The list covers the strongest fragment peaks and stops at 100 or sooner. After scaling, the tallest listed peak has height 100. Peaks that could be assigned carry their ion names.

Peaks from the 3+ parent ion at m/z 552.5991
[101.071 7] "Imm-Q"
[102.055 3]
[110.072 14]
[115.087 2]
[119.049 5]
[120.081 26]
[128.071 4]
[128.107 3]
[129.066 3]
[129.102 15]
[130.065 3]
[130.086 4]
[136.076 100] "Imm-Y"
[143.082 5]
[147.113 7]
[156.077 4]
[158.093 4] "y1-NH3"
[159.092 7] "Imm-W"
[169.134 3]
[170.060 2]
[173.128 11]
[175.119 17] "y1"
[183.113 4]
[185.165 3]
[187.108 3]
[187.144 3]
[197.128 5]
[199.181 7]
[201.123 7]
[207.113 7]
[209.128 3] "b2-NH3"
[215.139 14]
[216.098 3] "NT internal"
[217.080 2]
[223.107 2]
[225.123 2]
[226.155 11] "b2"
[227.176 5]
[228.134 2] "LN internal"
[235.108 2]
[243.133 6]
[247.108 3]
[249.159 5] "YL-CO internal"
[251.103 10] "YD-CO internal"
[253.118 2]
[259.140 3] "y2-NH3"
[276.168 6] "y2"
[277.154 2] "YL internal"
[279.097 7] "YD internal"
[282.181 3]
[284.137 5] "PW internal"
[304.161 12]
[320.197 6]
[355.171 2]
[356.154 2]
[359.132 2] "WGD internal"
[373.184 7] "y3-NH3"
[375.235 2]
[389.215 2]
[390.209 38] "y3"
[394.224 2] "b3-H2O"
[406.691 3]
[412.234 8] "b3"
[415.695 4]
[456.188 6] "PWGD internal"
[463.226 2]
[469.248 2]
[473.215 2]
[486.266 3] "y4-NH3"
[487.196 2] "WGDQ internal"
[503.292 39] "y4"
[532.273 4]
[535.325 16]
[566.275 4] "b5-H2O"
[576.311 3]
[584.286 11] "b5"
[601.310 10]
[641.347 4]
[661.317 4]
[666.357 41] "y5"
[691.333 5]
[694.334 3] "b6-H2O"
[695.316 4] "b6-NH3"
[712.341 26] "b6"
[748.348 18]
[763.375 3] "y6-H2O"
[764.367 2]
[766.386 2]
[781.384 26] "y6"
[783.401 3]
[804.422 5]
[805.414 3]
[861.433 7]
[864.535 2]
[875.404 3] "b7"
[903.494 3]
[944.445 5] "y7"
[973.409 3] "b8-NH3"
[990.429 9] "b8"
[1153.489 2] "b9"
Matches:
- KPWGDQYDYLNTR, probability 99%
Modifications: none
Chemical formula: C75H106N20O23
Calculated mass: 1654.7740 Da
Mass error: +0.9 ppm
Share of listed intensity explained: 58%
Bonds covered: 10 of 12
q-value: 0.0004
Organism: Drosophila melanogaster
Precursor neutral mass: 1654.775 Da
Order not shown by the fragments: K1-P2, G4-D5

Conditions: The analysed material came from Drosophila melanogaster. Digestion was done with trypsin. Acquisition details: instrument Q Exactive, fragmentation HCD.